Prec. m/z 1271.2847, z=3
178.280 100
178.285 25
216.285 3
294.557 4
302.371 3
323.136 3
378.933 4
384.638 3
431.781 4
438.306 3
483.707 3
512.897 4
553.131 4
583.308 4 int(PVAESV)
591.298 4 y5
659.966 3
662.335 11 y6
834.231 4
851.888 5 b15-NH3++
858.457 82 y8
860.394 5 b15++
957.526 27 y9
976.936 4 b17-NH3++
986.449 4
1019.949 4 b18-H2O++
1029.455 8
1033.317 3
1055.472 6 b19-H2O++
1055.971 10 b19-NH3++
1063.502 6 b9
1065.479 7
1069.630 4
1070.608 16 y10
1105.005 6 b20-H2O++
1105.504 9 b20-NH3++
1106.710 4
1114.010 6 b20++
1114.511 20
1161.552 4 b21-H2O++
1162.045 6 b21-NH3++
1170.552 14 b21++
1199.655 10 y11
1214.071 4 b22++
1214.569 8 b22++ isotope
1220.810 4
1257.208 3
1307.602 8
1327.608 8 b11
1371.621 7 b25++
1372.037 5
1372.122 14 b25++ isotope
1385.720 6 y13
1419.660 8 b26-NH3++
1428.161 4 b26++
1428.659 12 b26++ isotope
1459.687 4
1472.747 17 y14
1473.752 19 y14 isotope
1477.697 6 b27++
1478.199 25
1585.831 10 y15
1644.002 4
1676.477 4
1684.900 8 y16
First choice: RLGFEQNSMTYGTYASYSAVISDAELVPVAESVEK, 90%
Mods: none; Molecular formula: C168H259N41O58S; Precursor mass error: +0.6 ppm; Intensity explained: 57%; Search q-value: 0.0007

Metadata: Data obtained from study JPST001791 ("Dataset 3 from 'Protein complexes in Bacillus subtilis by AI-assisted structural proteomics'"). Sampled organism(s): Bacillus subtilis subsp. subtilis str. 168. Cells crosslinked in suspension with DSSO, lysed; soluble proteome fractionated by protein SEC into pools; tryptic digestion; crosslinked peptides enriched by SCX and separated by peptide SEC; Orbitrap Fusion Lumos or Q Exactive HF LC-MS/MS. Sample details: strain: 168; material: cells, soluble proteome; treatment: in-cell crosslinking with DSSO; extract: crosslinked peptides enriched by cation exchange and size exclusion chromatography. Proteins were digested with trypsin. Data acquired on Orbitrap Fusion Lumos.